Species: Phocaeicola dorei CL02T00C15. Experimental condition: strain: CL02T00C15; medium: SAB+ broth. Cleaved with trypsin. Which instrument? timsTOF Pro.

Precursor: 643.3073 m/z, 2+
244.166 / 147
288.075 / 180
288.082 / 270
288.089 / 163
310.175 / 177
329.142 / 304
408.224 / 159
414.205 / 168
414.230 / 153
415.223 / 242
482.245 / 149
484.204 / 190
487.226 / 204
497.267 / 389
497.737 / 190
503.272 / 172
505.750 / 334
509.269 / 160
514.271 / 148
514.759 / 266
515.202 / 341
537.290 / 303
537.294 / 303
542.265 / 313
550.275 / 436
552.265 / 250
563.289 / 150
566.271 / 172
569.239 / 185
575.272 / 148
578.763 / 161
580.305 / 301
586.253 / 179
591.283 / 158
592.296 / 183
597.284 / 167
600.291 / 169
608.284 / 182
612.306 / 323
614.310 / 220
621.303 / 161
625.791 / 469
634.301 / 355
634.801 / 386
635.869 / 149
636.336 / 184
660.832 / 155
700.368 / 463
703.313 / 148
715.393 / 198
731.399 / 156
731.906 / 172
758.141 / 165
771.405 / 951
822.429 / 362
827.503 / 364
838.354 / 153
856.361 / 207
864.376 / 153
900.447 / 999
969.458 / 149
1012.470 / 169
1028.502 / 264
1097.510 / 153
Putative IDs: {"DAAQEAYNLYK": "99%"}
Explained intensity: 34%
Backbone bonds with an ion: 7 of 10
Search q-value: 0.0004
From protein: Glutaminase (glsA, A0A6L3IPT6)
Protein positions: 12-22
Species: Phocaeicola dorei
Precursor neutral mass: 1284.600 Da
Stretches of unproven order: D1-A2, N8-L9, Y10-K11
Fragment annotation: 900.447 (y7) | 771.405 (y6) | 700.368 (y5) | 550.275 (y9^2) | 634.801 (precursor-17^2) | 634.301 (precursor-18^2) | 515.202 (b5) | 505.750 (y8-18^2) | 537.294 (y4) | 514.759 (y8^2) | 1028.502 (y8) | 586.253 (b6) | 310.175 (y2)